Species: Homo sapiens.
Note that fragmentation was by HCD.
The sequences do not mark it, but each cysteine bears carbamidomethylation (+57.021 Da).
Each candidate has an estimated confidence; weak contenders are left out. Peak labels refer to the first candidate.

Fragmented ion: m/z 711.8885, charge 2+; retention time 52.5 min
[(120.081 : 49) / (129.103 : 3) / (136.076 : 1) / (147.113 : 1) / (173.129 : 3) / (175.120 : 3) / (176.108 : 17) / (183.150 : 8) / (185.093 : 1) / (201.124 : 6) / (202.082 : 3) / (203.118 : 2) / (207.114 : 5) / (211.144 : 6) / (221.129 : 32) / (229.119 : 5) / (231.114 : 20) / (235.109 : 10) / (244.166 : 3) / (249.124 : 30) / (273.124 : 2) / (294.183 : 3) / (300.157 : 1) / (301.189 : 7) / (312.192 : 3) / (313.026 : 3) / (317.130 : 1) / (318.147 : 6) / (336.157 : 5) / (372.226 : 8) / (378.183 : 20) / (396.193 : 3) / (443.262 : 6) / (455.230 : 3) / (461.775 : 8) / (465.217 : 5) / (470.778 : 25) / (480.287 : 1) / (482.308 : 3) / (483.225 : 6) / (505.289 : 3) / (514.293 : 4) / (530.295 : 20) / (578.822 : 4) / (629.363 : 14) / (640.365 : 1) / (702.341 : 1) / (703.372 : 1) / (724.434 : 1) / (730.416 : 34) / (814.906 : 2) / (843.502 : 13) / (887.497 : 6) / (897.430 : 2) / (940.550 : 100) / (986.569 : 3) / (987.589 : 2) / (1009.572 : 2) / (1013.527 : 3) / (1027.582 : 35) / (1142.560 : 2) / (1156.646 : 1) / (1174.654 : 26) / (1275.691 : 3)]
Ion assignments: y1 147.11; y2 244.17; y3 301.19; y4 372.23; y5 443.26; y6 530.30; y7 629.36; y8 730.42; y9 843.50; y10 940.55; y10(2+) 470.78; y11 1027.58; y11(2+) 514.29; y12 1174.65; y13 1275.69; b2 249.12; b3 396.19; b4 483.23; y1-H2O 129.10; y10-H2O(2+) 461.78; y11-H2O 1009.57; y11-H2O(2+) 505.29; y12-H2O 1156.65; y12-H2O(2+) 578.82; b2-H2O 231.11; b3-H2O 378.18; b4-H2O 465.22; a2 221.13; a4 455.23; precursor-NH3(2+) 703.37; int TV-CO 173.13; int PL-CO 183.15; int SP 185.09; int TV 201.12; int FS-CO 207.11; int PL 211.14; int FS 235.11; int PLT-H2O 294.18; int PLT 312.19; int TFS-H2O 318.15; int TFS 336.16; Imm-F 120.08
Suggested sequence: FTFSPLTVSAAGPK (0.99)
Mods: none | Calculated mass: 1421.7555 Da | Mass error: +4.9 ppm | Taxon: Homo sapiens | Residues the ladder does not order: none